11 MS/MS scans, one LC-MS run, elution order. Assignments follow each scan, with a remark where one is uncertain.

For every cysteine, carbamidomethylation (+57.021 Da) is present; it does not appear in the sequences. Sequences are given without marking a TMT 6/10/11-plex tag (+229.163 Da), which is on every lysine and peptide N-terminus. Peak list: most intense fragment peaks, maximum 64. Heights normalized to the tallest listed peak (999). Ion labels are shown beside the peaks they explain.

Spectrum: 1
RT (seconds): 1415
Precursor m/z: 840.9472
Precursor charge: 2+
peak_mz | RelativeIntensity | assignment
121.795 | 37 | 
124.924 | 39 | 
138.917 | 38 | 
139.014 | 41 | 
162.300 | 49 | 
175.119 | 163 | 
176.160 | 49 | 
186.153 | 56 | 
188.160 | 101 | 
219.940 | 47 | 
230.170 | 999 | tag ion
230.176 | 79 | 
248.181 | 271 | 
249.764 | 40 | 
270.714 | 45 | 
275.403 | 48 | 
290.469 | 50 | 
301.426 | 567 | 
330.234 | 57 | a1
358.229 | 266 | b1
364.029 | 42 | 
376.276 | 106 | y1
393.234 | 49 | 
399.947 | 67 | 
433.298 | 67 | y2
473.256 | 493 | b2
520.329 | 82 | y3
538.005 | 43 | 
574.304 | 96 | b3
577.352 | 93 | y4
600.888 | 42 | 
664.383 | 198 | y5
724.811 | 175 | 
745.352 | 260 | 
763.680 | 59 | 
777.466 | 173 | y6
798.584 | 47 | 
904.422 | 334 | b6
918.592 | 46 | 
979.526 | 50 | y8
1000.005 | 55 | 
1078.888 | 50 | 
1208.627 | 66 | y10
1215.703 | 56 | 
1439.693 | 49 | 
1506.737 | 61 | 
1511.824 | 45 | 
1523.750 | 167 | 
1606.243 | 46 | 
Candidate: QN(deam)TQSDISGSGK (confidence 99%)
Elemental formula: C63[13C]8H119N17[15N]2O27
Calculated mass: 1679.8732 Da
Residues whose order the peaks leave open: S5-D6

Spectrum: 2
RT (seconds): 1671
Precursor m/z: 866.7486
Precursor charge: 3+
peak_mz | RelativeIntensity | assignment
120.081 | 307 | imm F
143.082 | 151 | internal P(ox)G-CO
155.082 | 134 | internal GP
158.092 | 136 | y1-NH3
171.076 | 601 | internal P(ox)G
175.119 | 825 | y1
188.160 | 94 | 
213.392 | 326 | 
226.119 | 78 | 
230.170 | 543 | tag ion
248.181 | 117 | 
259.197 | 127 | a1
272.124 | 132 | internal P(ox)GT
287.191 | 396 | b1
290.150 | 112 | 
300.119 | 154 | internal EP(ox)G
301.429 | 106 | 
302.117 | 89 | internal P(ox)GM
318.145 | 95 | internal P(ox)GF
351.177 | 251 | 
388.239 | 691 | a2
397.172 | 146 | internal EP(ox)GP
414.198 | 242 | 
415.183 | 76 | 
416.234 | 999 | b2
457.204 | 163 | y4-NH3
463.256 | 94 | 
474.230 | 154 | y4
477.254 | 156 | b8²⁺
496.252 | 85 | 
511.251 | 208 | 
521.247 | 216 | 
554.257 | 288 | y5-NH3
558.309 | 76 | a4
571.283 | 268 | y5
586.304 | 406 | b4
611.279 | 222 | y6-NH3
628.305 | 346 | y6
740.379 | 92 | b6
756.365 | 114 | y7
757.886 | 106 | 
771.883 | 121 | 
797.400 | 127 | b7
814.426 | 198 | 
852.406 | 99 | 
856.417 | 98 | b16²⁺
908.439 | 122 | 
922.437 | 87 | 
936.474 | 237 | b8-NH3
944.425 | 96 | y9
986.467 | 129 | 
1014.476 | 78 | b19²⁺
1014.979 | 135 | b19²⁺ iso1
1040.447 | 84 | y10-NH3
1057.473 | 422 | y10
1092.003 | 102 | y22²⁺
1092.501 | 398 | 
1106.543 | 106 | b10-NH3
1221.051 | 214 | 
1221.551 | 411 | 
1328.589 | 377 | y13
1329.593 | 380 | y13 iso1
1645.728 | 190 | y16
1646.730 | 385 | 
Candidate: GEP(ox)GPGGRP(ox)GFP(ox)GTP(ox)GMQGPP(ox)GER (confidence 70%)

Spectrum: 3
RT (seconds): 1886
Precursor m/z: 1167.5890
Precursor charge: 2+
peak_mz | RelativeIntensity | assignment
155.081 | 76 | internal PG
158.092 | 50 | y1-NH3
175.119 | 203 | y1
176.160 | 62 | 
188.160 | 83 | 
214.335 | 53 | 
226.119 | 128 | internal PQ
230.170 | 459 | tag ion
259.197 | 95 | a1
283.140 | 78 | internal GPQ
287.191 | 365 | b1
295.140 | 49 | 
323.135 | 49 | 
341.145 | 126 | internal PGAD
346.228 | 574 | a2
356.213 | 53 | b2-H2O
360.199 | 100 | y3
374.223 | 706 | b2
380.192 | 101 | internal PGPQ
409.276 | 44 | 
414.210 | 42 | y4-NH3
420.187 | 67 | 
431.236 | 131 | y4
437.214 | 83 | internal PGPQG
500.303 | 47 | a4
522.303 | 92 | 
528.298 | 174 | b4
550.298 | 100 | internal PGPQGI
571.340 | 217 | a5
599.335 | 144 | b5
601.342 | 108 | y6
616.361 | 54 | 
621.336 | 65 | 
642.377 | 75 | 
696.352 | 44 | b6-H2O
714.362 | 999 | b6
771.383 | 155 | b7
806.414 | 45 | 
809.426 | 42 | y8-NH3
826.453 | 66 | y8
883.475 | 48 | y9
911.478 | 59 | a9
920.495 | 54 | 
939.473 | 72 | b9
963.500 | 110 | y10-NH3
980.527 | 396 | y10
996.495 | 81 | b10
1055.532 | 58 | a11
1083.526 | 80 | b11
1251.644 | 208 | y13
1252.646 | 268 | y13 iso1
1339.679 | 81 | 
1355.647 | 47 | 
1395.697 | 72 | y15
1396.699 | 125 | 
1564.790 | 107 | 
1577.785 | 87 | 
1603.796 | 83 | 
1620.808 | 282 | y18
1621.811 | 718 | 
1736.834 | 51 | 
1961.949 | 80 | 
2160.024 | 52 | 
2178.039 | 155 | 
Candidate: GSPGADGPAGSP(ox)GTPGPQGIAGQR (confidence 70%)

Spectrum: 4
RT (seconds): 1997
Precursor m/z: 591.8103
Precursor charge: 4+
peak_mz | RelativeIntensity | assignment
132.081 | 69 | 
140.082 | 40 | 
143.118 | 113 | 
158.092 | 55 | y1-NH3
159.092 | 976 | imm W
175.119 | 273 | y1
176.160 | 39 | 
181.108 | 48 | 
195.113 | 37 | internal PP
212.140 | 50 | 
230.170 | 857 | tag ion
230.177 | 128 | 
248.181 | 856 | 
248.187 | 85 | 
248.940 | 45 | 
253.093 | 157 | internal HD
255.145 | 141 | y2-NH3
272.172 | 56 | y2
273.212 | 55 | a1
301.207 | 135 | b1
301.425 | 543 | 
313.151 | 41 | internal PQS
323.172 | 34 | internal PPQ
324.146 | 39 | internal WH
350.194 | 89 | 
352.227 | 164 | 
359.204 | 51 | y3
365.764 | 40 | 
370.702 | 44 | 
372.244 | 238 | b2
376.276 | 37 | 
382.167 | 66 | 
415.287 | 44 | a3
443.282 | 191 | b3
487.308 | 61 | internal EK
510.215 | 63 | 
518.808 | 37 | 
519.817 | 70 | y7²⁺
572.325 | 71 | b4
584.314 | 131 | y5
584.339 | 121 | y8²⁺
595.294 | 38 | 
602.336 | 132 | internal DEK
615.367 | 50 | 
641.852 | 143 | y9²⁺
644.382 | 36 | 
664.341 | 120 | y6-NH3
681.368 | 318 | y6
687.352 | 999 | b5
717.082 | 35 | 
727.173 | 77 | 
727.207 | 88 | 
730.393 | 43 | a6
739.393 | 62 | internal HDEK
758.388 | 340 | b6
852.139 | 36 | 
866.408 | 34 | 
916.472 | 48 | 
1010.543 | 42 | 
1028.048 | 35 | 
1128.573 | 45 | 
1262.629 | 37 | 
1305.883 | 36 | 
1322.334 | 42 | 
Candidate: AAAEDAWHDEKPPQSPR picked at isotope +1 (confidence 99%)
Elemental formula: C98[13C]8H161N27[15N]2O32
Calculated mass: 2362.2072 Da
Residues whose order the peaks leave open: W7-H8, P13-Q14

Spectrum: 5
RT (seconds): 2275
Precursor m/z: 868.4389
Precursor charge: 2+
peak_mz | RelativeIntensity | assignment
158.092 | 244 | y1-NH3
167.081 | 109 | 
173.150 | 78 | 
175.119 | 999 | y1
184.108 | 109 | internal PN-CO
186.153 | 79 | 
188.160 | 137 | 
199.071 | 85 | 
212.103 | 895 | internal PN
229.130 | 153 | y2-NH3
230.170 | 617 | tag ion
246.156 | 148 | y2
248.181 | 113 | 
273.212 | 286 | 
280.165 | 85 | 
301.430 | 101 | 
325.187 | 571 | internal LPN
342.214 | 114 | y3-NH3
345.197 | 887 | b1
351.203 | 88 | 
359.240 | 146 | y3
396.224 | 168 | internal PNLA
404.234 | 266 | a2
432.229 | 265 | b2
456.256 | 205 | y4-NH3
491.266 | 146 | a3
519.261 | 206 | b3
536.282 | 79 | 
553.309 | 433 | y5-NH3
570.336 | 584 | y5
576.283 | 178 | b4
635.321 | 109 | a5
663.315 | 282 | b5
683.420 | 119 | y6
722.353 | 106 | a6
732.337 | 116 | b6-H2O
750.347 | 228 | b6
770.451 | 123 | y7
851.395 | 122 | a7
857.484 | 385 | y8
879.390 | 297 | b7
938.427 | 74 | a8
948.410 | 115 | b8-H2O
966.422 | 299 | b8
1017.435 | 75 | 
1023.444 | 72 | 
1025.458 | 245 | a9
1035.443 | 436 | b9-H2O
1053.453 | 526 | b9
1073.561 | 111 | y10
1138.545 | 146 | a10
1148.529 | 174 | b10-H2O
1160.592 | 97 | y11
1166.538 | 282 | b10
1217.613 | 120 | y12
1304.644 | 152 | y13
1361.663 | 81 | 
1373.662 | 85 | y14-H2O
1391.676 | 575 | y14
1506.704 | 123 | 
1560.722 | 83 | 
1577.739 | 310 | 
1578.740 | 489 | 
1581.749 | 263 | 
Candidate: N(deam)SSGSSESSLPNLAR (confidence 99%)
Elemental formula: C67[13C]4H119N20[15N]O29
Calculated mass: 1734.8587 Da
Residues whose order the peaks leave open: P11-N12

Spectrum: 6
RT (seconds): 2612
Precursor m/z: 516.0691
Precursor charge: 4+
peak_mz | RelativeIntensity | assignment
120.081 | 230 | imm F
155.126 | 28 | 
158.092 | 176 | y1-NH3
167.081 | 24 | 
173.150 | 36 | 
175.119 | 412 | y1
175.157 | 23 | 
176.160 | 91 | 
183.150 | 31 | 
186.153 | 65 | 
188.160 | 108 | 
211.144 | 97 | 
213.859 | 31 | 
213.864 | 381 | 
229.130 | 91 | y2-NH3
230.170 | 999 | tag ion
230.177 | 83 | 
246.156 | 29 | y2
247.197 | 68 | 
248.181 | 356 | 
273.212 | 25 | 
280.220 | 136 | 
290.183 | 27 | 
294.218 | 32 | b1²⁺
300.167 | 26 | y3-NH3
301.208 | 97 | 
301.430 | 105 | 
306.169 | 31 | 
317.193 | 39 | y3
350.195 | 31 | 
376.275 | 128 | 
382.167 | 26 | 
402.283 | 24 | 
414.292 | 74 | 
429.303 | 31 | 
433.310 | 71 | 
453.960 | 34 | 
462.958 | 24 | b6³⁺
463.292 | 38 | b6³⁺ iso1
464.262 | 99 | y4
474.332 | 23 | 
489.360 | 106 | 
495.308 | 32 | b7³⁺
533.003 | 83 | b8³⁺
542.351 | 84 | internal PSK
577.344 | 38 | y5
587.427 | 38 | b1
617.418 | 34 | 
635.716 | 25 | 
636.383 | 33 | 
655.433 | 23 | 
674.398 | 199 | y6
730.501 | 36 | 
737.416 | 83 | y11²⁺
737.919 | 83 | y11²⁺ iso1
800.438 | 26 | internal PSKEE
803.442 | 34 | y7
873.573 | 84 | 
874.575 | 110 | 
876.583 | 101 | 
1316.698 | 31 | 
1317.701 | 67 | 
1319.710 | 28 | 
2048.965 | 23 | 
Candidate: KPSKEEPLFAAR picked at isotope +1 (confidence 99%)
Elemental formula: C86[13C]12H161N20[15N]3O24
Calculated mass: 2059.2398 Da
Residues whose order the peaks leave open: P2-E5

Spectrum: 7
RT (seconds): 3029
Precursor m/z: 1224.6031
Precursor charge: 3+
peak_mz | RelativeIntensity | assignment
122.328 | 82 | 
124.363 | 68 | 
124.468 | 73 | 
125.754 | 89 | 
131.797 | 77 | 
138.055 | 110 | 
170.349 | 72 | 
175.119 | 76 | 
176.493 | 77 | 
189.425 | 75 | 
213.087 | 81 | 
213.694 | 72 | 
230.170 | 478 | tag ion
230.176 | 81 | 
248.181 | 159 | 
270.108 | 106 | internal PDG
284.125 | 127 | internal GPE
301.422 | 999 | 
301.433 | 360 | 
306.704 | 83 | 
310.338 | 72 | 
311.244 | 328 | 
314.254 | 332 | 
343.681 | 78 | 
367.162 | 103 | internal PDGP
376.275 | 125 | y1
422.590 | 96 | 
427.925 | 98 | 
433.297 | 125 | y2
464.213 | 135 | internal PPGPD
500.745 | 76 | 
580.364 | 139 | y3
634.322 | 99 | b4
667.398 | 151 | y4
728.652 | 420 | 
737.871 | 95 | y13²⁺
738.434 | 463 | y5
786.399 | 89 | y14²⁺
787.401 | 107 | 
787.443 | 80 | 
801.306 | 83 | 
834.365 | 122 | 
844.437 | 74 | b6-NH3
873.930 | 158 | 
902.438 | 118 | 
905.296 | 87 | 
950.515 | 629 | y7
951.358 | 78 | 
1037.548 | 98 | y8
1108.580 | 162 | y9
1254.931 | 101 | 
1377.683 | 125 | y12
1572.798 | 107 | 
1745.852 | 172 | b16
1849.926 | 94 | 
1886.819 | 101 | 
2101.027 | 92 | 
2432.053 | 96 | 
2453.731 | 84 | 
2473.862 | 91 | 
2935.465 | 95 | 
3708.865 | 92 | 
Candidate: SSTEARPGTSTAGTPDGPEAPPGPDASPDASFGK picked at isotope +1 (confidence 90%)
Elemental formula: C150[13C]8H246N40[15N]2O58
Calculated mass: 3669.7800 Da
Residues whose order the peaks leave open: S1-E4, A5-D16, G17-A20, G23-D25, P28-D29

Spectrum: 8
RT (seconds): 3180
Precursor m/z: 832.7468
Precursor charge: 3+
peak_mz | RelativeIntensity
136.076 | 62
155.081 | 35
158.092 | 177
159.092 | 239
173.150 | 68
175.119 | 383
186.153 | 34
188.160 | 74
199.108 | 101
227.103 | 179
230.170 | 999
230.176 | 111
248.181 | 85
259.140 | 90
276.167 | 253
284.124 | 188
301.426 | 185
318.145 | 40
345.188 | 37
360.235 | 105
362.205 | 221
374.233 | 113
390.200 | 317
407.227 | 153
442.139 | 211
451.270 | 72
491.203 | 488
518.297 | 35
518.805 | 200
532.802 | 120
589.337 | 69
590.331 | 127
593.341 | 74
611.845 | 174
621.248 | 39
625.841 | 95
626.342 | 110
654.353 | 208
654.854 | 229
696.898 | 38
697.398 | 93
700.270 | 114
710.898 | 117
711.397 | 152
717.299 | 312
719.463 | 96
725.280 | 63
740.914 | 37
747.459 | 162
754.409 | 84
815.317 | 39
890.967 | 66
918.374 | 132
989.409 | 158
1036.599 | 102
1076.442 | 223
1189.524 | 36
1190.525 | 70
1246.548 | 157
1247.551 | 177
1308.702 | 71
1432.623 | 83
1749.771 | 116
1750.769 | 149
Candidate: no peptide assigned

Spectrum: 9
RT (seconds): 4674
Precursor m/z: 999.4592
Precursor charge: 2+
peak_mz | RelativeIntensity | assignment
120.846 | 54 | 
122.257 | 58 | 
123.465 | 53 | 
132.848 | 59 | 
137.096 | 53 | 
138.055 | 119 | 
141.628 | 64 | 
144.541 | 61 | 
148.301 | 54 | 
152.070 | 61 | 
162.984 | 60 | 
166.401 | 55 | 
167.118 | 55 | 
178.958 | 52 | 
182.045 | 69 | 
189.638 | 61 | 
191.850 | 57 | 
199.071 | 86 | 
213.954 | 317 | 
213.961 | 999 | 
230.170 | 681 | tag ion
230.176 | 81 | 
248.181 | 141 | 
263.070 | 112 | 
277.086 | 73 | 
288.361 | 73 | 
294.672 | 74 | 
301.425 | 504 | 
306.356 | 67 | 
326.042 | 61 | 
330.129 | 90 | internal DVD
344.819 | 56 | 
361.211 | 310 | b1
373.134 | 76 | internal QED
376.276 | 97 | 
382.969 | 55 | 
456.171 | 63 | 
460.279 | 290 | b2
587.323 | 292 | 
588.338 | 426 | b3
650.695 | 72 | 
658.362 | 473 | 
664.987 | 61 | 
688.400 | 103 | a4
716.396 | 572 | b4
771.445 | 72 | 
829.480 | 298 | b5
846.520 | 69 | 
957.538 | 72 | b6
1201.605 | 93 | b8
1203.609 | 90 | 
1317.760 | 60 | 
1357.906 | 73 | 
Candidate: MVQQLQEDVDM(ox)EEAS picked at isotope +1 (confidence 99%)
Elemental formula: C78[13C]4H134N19[15N]O33S2
Calculated mass: 1995.8968 Da
Residues whose order the peaks leave open: E7-D8, V9-S15

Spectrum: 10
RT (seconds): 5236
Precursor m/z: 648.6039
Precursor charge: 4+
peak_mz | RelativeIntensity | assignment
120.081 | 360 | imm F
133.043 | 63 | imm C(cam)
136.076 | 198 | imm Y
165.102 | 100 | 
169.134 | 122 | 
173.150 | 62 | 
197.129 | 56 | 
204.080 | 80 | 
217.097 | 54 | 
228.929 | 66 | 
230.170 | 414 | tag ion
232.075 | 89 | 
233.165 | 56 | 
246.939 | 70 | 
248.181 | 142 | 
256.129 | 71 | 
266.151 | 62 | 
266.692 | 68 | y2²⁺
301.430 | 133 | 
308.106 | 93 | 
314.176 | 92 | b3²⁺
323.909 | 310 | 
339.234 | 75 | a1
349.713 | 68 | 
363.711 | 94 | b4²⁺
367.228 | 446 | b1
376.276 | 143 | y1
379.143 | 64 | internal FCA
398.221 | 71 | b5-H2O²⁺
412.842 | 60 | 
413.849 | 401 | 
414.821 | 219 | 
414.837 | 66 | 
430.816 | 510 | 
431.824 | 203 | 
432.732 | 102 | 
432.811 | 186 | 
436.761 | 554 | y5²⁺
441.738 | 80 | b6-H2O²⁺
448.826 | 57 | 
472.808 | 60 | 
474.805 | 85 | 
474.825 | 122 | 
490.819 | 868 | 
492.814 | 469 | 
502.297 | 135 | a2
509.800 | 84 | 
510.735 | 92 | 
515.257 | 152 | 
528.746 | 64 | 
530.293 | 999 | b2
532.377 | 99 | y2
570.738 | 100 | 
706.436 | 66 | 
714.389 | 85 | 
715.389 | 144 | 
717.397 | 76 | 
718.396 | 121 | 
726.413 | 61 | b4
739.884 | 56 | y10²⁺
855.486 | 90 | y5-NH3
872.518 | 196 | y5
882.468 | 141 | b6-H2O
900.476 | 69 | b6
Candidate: HYPVSSVIFCALDPQDRK picked at isotope +1 (confidence 99%)
Elemental formula: C111[13C]8H186N28[15N]2O32S
Calculated mass: 2589.3779 Da
Residues whose order the peaks leave open: V7-I8, F9-D13, P14-D16

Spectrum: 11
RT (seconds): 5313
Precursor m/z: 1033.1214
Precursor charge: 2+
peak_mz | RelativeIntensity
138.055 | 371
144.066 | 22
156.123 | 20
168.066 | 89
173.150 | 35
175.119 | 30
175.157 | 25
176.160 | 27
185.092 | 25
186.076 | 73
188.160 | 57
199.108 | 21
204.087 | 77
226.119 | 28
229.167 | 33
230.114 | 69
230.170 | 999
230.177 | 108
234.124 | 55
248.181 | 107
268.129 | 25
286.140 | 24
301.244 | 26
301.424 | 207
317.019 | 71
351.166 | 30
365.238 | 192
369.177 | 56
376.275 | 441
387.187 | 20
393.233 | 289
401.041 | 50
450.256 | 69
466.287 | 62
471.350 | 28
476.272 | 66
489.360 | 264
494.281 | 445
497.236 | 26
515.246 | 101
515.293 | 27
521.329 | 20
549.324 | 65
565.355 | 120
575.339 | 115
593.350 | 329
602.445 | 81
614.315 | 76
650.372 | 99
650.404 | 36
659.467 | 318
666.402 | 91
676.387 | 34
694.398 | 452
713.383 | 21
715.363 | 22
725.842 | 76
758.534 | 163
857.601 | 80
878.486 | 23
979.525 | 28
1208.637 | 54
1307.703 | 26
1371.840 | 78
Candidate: unidentified

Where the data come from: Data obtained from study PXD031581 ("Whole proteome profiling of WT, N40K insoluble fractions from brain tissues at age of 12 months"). The sample under study is from Mus musculus. Insoluble proteome of hippocampus from 12-month-old wild-type and N40K transgenic mice (splicing-related Alzheimer's disease model) was profiled to find protein changes in insoluble fractions. Samples were TMT-multiplexed and fractionated by basic pH reverse-phase chromatography before LC-MS/MS. Recorded for this sample: run type: fraction series; material: hippocampus; time: 12 months of age; extract: RIPA-insoluble fraction (8 M urea, 2% SDS); tmt mix: wild type and N40K transgenic; fraction: 25. The digesting enzyme was trypsin. Precursors were fragmented using HCD; instrument: Q Exactive HF.